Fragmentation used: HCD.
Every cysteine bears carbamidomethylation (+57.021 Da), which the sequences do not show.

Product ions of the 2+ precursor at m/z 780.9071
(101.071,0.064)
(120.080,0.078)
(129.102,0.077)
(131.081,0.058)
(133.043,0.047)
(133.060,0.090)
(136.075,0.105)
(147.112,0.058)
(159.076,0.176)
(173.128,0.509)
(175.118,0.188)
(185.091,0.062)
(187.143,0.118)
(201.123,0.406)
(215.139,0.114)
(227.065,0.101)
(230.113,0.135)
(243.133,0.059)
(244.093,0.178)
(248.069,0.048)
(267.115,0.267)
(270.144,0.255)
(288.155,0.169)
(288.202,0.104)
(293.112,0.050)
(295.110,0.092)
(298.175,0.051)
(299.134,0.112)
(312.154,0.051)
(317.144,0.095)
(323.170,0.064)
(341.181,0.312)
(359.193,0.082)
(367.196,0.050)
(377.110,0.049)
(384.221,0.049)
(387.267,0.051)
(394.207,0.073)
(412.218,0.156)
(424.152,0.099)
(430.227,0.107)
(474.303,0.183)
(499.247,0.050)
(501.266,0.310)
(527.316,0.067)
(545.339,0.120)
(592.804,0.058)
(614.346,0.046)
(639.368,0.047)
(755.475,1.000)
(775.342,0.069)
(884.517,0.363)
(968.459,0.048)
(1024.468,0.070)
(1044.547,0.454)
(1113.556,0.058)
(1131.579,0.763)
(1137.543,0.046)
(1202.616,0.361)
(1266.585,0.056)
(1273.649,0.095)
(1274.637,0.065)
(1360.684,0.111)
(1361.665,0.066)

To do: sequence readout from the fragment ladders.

The neutral mass of the precursor (m/z 780.9071, 2+) is 1559.800 Da.

The y ladder begins at 19.018 (water plus a proton) and is read from the C-terminus:
y1 175.118: +156.100 = R
y2 288.202: +113.084 = L/I
y3 387.267: +99.065 = V
y4 474.303: +87.036 = S
y5 545.339: +71.036 = A
y7 755.475: +210.136 = tentatively L/I + P, order unknown
y8 884.517: +129.042 = E
y9 1044.547: +160.030 = C(+57.02)
y10 1131.579: +87.032 = S
y11 1202.616: +71.037 = A
y12 1273.649: +71.033 = A
y13 1360.684: +87.035 = S
Interval from the last y ion to the full peptide (MH+): 200.12 = tentatively L/I + S, or T + V, order unknown

b ladder (N-terminus first), start = proton (1.007):
b2 201.123: +200.116 = tentatively L/I + S, or T + V, order unknown
b3 288.155: +87.032 = S
b4 359.193: +71.038 = A
b5 430.227: +71.034 = A

From these steps alone: [200.116]SAASCE[210.136]ASVLR. L stands for leucine or isoleucine, which have the same mass.

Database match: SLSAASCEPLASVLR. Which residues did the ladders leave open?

200.116 = SL (calculated 200.116)
210.136 = PL (calculated 210.137)
Peptide mass: 1559.798 Da (calculated).

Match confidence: very strong
Assigned peaks: 131.081 (internal SA-CO) | 133.043 (imm C(cam)) | 159.076 (internal SA) | 173.128 (a2) | 175.118 (y1) | 201.123 (b2) | 230.113 (internal SAA) | 248.069 (internal SC) | 270.144 (b3-H2O) | 288.155 (b3) | 288.202 (y2) | 317.144 (internal SAAS) | 341.181 (b4-H2O) | 359.193 (b4) | 377.110 (internal SCE) | 387.267 (y3) | 412.218 (b5-H2O) | 430.227 (b5) | 474.303 (y4) | 499.247 (b6-H2O) | 545.339 (y5) | 592.804 (y11-H2O 2+) | 755.475 (y7) | 884.517 (y8) | 1044.547 (y9) | 1131.579 (y10) | 1202.616 (y11) | 1273.649 (y12) | 1360.684 (y13)